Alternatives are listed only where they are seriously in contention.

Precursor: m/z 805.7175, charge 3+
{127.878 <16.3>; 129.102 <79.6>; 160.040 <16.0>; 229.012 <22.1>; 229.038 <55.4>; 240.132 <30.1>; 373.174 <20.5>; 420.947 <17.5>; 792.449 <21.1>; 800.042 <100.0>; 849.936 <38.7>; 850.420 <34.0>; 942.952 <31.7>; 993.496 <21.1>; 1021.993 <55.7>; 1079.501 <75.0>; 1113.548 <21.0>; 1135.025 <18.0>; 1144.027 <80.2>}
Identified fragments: {"p-NH3+++": 800.042, "y23++": 1144.027, "y22++": 1079.501, "y21++": 1021.993, "y17++": 849.936, "y19++": 942.952, "b2-H2O": 240.132, "y20++": 993.496, "b3": 373.174, "y23-H2O++": 1135.025}
Peptide call: KEDGTGESAGGSPARSLTRSSTYT
Conf.: strong
Calculated mass: 2414.1310 Da
Error: -0.1 ppm
Intensity explained: 62%
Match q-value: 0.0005
From protein: Syntaphilin (SNPH, O15079)
Taxon: Homo sapiens
Neutral mass: 2414.131 Da

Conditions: In terms of species, the sample is from Homo sapiens. Proteolysis: Lys-N. MS instrument: Orbitrap Eclipse | fragmentation: HCD.